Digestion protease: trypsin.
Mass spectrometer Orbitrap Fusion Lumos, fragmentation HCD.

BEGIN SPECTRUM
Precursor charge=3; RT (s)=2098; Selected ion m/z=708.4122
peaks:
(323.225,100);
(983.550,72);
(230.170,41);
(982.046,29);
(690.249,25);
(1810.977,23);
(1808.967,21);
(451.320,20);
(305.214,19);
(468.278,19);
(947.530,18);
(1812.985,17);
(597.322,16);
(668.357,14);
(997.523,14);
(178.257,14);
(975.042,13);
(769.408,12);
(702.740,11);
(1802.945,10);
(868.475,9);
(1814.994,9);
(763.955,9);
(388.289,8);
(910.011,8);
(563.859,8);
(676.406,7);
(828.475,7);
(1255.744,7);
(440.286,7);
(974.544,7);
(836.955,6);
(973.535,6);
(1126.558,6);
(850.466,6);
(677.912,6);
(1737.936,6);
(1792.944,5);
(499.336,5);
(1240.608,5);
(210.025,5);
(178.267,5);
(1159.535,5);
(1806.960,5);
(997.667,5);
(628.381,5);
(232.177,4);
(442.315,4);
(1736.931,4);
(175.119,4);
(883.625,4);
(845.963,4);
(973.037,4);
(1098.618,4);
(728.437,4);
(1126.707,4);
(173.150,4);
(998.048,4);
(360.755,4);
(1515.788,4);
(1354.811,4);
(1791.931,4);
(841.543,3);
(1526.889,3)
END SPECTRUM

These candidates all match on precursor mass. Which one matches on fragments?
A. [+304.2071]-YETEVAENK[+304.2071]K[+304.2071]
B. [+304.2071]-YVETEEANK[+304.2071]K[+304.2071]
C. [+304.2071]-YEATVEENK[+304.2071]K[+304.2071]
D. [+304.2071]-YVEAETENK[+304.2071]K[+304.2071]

Answer: C
Matched b and y ion counts: 16 for A, 10 for B, 24 for C and 13 for D.

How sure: 99%
Ion assignments:
451.320 → y1+
305.214 → whole tag
468.278 → b1+
597.322 → b2+
668.357 → b3+
997.523 → b6+
769.408 → b4+
702.740 → p-NH3+++
868.475 → b5+
763.955 → y8++
563.859 → y4++
828.475 → y9++
1255.744 → y5+
440.286 → a1+
836.955 → b9++
1126.558 → b7+
850.466 → b5-H2O+
677.912 → y6++
499.336 → y3++
1240.608 → b8+
997.667 → y3+
628.381 → y5++
442.315 → y2++
883.625 → y2+
728.437 → y7++
1126.707 → y4+
1354.811 → y6+
1526.889 → y8+